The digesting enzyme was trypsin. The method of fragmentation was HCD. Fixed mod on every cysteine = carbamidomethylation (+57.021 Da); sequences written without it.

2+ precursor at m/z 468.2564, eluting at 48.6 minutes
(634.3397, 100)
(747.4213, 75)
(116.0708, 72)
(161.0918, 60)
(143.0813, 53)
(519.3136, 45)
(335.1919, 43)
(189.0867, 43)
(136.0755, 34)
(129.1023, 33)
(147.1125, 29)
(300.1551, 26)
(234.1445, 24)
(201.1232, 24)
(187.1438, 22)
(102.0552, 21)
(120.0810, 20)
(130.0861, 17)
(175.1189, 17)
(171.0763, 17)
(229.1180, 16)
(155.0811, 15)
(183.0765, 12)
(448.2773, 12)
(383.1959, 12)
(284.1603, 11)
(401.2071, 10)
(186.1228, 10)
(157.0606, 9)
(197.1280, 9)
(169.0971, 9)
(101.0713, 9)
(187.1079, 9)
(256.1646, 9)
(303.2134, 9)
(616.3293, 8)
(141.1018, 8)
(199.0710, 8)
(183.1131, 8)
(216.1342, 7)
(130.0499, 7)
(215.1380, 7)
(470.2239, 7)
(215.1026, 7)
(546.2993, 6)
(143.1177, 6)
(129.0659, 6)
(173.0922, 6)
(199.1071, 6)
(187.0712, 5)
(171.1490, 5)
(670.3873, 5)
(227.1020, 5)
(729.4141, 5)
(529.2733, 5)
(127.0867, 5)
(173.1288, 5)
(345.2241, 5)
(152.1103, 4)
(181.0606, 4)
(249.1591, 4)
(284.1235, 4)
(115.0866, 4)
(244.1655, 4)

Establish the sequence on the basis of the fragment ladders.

Taking the precursor at m/z 468.2564 with its charge of 2+, we get a neutral mass of 934.498 Da.

y series, read from the C-terminus, starting from water plus a proton (19.018):
y1 147.1125: +128.0947 = K
y2 234.1445: +87.0320 = S
y3 335.1919: +101.0474 = T
y4 448.2773: +113.0854 = L/I
y5 519.3136: +71.0363 = A
y6 634.3397: +115.0261 = D
y7 747.4213: +113.0816 = L/I
Delta mass, final y ion to intact peptide (MH+): 188.08 = possibly S + T (order not shown)

These steps get as far as {188.08}LDALTSK, leaving the gaps open. Mass does not tell L from I, so L stands for either.

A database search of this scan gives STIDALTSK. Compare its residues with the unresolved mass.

188.08: ST, 188.080 by calculation
Peptide mass: 934.497 Da (calculated).

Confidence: confident, 99%
Assignments:
147.11  y1+ +K
234.14  y2+ +S
335.19  y3+ +T
448.28  y4+ +L
519.31  y5+ +A
634.34  y6+ +D
747.42  y7+ +I
189.09  b2+ +ST
129.10  y1-H2O+
130.09  y1-NH3+
216.13  y2-H2O+
616.33  y6-H2O+
729.41  y7-H2O+
171.08  b2-H2O+
284.16  b3-H2O+
470.22  b5-H2O+
161.09  a2+
187.07  internal DA
187.14  internal TI-CO
197.13  internal TI-H2O
201.12  internal ID-CO
215.14  internal TI
229.12  internal ID
300.16  internal IDA